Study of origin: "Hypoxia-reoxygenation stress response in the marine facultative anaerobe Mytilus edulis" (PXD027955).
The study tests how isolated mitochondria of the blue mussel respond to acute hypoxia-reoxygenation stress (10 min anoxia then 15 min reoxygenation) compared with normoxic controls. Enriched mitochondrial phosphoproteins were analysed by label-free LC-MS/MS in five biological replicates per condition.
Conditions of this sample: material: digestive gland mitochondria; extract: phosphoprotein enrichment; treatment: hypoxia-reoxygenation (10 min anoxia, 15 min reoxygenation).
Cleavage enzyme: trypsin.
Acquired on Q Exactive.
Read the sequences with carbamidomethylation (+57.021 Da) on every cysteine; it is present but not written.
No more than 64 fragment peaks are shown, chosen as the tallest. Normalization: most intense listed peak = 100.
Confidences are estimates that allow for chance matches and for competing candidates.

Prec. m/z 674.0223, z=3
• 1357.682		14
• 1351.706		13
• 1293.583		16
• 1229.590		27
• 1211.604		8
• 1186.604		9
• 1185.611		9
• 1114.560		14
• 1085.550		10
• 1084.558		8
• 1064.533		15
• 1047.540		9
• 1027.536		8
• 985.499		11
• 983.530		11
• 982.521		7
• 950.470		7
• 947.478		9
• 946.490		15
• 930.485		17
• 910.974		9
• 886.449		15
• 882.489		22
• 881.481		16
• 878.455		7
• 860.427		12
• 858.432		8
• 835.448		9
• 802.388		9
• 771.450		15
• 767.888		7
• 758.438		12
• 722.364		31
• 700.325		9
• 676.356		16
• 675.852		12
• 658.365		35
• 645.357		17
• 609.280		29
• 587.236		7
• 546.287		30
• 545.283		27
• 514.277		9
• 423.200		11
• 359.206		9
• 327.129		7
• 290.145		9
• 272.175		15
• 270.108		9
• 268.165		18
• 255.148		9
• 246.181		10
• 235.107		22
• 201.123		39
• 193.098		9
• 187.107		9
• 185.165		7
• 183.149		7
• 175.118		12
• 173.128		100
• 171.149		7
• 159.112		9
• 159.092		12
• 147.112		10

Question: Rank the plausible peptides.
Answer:
1) TVVSVLKDNNDILWM[+15.9949]TR (prob. 99%)

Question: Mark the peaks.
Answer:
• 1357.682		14 y11-CH4SO
• 1351.706		13 unknown
• 1293.583		16 y10
• 1229.590		27 y10-CH4SO
• 1211.604		8 unknown
• 1186.604		9 unknown
• 1185.611		9 b11
• 1114.560		14 y9-CH4SO
• 1085.550		10 unknown
• 1084.558		8 unknown
• 1064.533		15 unknown
• 1047.540		9 unknown
• 1027.536		8 unknown
• 985.499		11 unknown
• 983.530		11 unknown
• 982.521		7 unknown
• 950.470		7 y7
• 947.478		9 unknown
• 946.490		15 unknown
• 930.485		17 unknown
• 910.974		9 unknown
• 886.449		15 unknown
• 882.489		22 unknown
• 881.481		16 unknown
• 878.455		7 unknown
• 860.427		12 unknown
• 858.432		8 unknown
• 835.448		9 y6
• 802.388		9 unknown
• 771.450		15 y6-CH4SO
• 767.888		7 y12 2+
• 758.438		12 unknown
• 722.364		31 y5
• 700.325		9 unknown
• 676.356		16 unknown
• 675.852		12 unknown
• 658.365		35 y5-CH4SO
• 645.357		17 unknown
• 609.280		29 y4
• 587.236		7 unknown
• 546.287		30 unknown
• 545.283		27 y4-CH4SO
• 514.277		9 unknown
• 423.200		11 y3
• 359.206		9 y3-CH4SO
• 327.129		7 unknown
• 290.145		9 unknown
• 272.175		15 unknown
• 270.108		9 unknown
• 268.165		18 unknown
• 255.148		9 unknown
• 246.181		10 unknown
• 235.107		22 unknown
• 201.123		39 b2
• 193.098		9 unknown
• 187.107		9 unknown
• 185.165		7 unknown
• 183.149		7 unknown
• 175.118		12 y1
• 173.128		100 a2
• 171.149		7 unknown
• 159.112		9 unknown
• 159.092		12 imm. W
• 147.112		10 unknown

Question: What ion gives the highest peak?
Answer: It is a2 at m/z 173.128: the first 2 residues (TV), charge 1+, minus CO.